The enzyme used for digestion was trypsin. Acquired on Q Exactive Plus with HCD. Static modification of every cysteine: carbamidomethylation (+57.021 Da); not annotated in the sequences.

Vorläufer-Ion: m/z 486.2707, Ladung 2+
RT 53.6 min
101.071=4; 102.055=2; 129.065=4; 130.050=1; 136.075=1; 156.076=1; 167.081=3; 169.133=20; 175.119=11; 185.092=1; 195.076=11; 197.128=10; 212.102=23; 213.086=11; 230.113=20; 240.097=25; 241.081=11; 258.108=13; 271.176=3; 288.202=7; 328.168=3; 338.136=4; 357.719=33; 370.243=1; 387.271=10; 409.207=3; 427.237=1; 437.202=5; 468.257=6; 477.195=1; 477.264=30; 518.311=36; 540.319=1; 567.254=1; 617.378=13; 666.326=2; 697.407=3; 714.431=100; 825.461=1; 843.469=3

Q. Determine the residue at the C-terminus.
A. Arginine, written R.

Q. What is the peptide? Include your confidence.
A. QEPVMVLR, probability 0.99

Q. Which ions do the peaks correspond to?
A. [(101.071, "a1"), (102.055, "E immonium"), (169.133, "int. PV-CO"), (175.119, "y1"), (197.128, "int. PV"), (230.113, "a2"), (240.097, "b2-H2O"), (241.081, "b2-NH3"), (258.108, "b2"), (271.176, "y2-NH3"), (288.202, "y2"), (328.168, "int. PVM"), (338.136, "b3-NH3"), (357.719, "y6++"), (370.243, "y3-NH3"), (387.271, "y3"), (427.237, "int. PVMV"), (437.202, "b4-NH3"), (477.264, "parent-H2O++"), (518.311, "y4"), (540.319, "int. PVMVL"), (567.254, "b5-H2O"), (617.378, "y5"), (666.326, "b6-H2O"), (697.407, "y6-NH3"), (714.431, "y6"), (825.461, "y7-H2O"), (843.469, "y7")]